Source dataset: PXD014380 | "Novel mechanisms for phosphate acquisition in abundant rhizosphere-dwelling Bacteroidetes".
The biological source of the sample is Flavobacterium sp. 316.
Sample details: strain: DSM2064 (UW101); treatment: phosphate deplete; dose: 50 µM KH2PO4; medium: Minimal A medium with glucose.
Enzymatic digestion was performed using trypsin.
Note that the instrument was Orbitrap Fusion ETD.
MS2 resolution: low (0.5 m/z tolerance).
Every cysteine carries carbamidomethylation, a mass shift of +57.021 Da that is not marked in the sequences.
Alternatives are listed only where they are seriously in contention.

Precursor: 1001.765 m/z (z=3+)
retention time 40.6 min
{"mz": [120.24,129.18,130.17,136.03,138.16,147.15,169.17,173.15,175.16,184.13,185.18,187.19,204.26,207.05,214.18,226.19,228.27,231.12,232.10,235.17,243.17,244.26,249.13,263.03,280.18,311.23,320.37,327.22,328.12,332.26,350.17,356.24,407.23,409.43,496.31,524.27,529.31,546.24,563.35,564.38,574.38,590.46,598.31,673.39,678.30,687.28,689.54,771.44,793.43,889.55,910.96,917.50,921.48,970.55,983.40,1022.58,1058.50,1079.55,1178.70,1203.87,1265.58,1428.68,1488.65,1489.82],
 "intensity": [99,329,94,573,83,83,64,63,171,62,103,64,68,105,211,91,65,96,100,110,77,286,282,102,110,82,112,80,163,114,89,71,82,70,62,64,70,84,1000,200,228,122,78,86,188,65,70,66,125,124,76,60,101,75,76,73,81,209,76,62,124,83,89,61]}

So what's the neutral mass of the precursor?
3002.273 Da, i.e. (m/z − 1.00728) × 3.

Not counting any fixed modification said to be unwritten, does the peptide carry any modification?
Yes (oxidation on M1).

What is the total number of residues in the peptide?
Number of residues: 25.

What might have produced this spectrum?
M[+15.9949]TAYDKYMYDNYYSVGTKDDPYAGR
Confidence in the match: 0.99

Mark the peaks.
136.03 (imm Y), 175.16 (y1), 214.18 (y2-H2O), 231.12 (b2-H2O), 232.10 (y2), 249.13 (b2), 546.24 (y5-NH3), 563.35 (y5), 564.38 (y5 13C), 598.31 (b5), 678.30 (y6), 793.43 (y7), 889.55 (b7 or y22-H2O(3+)), 910.96 (y16(2+)), 921.48 (y8), 1022.58 (y9), 1079.55 (y10), 1178.70 (y11), 1203.87 (y20(2+)), 1265.58 (y12), 1428.68 (y13 or y24(2+))

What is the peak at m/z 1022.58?
mz=1022.58; ion=y9; description=the last 9 residues (TKDDPYAGR), charge 1+

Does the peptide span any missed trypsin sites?
2, located after K6 and K18.

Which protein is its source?
GldK (pkn1_2, A0A1G5KD68, Flavobacterium anhuiense), residues 138 to 162.

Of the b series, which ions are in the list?
b2 and b5.